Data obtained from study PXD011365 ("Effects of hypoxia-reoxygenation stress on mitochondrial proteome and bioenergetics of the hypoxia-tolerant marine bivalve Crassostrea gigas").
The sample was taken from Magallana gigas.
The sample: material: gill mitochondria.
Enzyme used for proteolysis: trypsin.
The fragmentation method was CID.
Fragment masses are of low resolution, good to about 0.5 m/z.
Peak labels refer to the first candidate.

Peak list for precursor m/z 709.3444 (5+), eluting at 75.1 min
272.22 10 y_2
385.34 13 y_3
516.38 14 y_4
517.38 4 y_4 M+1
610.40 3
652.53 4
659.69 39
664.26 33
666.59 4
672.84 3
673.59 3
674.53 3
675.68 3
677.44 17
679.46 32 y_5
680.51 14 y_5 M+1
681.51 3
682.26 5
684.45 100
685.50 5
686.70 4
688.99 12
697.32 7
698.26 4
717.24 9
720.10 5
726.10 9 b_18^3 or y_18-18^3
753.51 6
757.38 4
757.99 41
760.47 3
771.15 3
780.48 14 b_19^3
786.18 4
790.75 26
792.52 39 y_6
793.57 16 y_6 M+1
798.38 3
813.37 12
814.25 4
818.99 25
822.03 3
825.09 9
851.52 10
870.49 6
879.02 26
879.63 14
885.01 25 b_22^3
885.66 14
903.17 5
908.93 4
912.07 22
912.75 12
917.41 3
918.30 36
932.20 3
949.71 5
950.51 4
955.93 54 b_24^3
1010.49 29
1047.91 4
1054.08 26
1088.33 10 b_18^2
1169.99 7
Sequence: TKPEHYFSDDEIRENPSEYVNTVLYMLPR
Confidence: 99%
Modifications: none
Elemental formula: C158H236N40O51S
Intensity explained: 28%
Observed mass: 3541.686 Da